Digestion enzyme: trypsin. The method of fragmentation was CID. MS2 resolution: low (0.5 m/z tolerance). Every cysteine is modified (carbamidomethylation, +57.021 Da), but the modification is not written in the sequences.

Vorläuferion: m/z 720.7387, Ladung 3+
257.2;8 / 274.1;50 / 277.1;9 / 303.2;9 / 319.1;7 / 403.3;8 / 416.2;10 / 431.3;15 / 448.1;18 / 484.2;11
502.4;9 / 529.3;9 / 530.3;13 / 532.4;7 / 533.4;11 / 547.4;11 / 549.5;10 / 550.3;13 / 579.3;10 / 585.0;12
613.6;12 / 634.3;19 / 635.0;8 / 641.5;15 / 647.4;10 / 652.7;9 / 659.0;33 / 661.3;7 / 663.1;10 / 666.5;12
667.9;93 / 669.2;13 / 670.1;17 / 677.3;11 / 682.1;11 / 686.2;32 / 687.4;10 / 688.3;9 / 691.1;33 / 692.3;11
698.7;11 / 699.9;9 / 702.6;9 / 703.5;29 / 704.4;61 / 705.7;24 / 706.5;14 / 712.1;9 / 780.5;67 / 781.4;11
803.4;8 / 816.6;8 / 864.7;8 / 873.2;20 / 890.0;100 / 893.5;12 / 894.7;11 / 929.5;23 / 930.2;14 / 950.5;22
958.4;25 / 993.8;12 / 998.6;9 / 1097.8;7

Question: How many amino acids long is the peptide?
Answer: The peptide is 21 residues long.

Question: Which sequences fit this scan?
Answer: IKENSDVLVVIGIGGSYLGAR
Chance of being right: 99%

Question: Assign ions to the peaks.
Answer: 303.2 (y3 +GAR), 416.2 (y4 +L), 579.3 (y5 +Y), 666.5 (y6 +S), 780.5 (y8 +GG), 893.5 (y9 +I), 950.5 (y10 +G), 532.4 (y11++ +I), 687.4 (b6), 998.6 (b9 +VLV), 1097.8 (b10 +V), 549.5 (b10++), 634.3 (b12++ +IG), 691.1 (b13++ +I), 873.2 (b17++), 929.5 (b18++ +L), 958.4 (b19++ +G), 993.8 (b20++ +A), 682.1 (b13-H2O++), 781.4 (y8 isotope)

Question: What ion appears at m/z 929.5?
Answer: m/z: 929.5 | Ion: b18++ | Description: the first 18 residues (IKENSDVLVVIGIGGSYL), charge 2+